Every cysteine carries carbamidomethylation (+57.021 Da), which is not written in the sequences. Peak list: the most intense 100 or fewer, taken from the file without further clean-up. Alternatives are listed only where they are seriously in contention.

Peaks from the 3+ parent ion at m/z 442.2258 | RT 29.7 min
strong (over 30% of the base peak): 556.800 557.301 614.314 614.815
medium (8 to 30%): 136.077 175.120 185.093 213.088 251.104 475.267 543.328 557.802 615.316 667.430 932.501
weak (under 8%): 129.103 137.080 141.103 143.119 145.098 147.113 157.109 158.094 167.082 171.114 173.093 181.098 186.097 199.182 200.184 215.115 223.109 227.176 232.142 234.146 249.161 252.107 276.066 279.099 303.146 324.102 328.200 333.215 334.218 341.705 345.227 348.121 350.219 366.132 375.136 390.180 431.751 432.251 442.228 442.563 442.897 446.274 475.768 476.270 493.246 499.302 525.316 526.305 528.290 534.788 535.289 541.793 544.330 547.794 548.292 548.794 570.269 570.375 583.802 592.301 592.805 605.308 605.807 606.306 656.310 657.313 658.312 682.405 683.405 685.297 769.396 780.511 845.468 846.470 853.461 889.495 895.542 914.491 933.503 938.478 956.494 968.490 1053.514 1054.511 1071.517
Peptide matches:
* PDYSYRPTIGR, 99%
Chemical formula: C59H89N17O18
Bond coverage: 10 of 10
Measured neutral mass: 1323.656 Da
Residues whose order the peaks leave open: none
Annotated peaks: y(1) = 175.120, y(2) = 232.142, y(3) = 345.227, y(4) = 446.274, y(5) = 543.328, y(6)++ = 350.219, y(7)++ = 431.751, y(8)++ = 475.267, y(9)++ = 556.800, y(10)++ = 614.314, b(2) = 213.088, y(1)-H2O = 157.109, y(1)-NH3 = 158.094, y(2)-NH3 = 215.115, y(3)-NH3 = 328.200, y(5)-H2O = 525.316, y(5)-NH3 = 526.305, y(6)-NH3 = 682.405, y(6)-NH3++ = 341.705, y(7)-NH3 = 845.468, y(8)-NH3 = 932.501, y(9)-H2O++ = 547.794, y(9)-NH3++ = 548.292, y(10)-H2O++ = 605.308, a(2) = 185.093, parent+++ = 442.228, internal IG-CO = 143.119, internal IG = 171.114, internal YS-CO = 223.109, internal YS = 251.104, internal DY = 279.099, internal DYS-H2O = 348.121, internal DYS = 366.132, internal YSYR = 570.269, imm Y = 136.077, imm Y iso1 = 137.080, a(2) iso1 = 186.097, internal YS iso1 = 252.107, y(7)++ iso1 = 432.251, parent+++ iso1 = 442.563, parent+++ iso2 = 442.897, y(8)++ iso1 = 475.768, y(8)++ iso2 = 476.270, y(5) iso1 = 544.330, y(9)-NH3++ iso1 = 548.794, y(9)++ iso1 = 557.301, y(9)++ iso2 = 557.802, y(10)-H2O++ iso1 = 605.807, y(10)-H2O++ iso2 = 606.306, y(10)++ iso1 = 614.815, y(10)++ iso2 = 615.316, y(6)-NH3 iso1 = 683.405, y(7)-NH3 iso1 = 846.470, y(8)-NH3 iso1 = 933.503

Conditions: Protease: trypsin. The instrument was Orbitrap Exploris 480, and the fragmentation method was HCD.